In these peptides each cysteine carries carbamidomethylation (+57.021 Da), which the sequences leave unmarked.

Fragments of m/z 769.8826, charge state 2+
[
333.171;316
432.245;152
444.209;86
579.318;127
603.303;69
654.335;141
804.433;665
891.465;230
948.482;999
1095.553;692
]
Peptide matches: {"SLDQFGSPQFVADK": "99%"}
Modified residues: none
Elemental formula: C69H103N17O23
Precursor error: +6.1 ppm
Bond coverage: 7 of 13
Precursor neutral mass: 1537.751 Da
Peak labels: 333.171: y3, 432.245: y4, 444.209: b4, 579.318: y5, 603.303: y11-H2O++, 804.433: y7, 891.465: y8, 948.482: y9, 1095.553: y10

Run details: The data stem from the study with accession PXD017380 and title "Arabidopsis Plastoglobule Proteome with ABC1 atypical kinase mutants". Organism(s): Arabidopsis thaliana. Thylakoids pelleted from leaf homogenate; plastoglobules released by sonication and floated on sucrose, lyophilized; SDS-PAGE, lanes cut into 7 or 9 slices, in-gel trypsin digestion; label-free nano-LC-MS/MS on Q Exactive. Cleaved with trypsin. Measurements were performed with Q Exactive as the instrument.